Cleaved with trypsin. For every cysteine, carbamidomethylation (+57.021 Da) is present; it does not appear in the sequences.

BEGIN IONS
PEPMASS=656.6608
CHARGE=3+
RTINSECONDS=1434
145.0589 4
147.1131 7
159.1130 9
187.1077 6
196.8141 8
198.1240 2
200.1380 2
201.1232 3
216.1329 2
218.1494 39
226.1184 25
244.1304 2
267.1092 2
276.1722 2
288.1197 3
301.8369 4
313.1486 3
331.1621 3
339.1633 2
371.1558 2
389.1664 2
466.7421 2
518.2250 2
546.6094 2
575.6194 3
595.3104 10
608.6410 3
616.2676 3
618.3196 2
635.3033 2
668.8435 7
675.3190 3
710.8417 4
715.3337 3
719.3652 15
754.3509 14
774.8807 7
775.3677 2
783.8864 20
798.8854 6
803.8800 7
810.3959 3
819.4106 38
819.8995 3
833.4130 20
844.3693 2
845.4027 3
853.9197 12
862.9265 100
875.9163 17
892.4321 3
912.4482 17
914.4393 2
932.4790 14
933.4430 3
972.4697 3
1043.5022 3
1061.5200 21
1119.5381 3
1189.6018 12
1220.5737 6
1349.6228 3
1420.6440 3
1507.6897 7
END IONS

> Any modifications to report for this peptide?
No, there is none to report.

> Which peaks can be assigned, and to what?
145.0589 is b2 | 147.1131 is y1 | 159.1130 is int. SV-CO | 187.1077 is int. SV | 200.1380 is y2-H2O | 201.1232 is y2-NH3 | 216.1329 is a3 | 218.1494 is y2 | 226.1184 is b3-H2O | 244.1304 is b3 | 276.1722 is int. FK | 288.1197 is int. SAE | 313.1486 is b4-H2O | 331.1621 is b4 | 389.1664 is int. SAET | 466.7421 is y8++ | 575.6194 is y15+++ | 595.3104 is y10++ | 608.6410 is y16+++ | 618.3196 is y5 | 668.8435 is y11++ | 719.3652 is y12++ | 774.8807 is y13-H2O++ | 775.3677 is y13-NH3++ | 783.8864 is y13++ | 810.3959 is y14-H2O++ | 819.4106 is y14++ | 833.4130 is y7 | 853.9197 is y15-H2O++ | 862.9265 is y15++ | 875.9163 is b16++ | 912.4482 is y16++ | 932.4790 is y8 | 1043.5022 is y9-H2O | 1061.5200 is y9 | 1189.6018 is y10

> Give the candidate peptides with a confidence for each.
GSVSAETFKEVSQREDAK, 0.99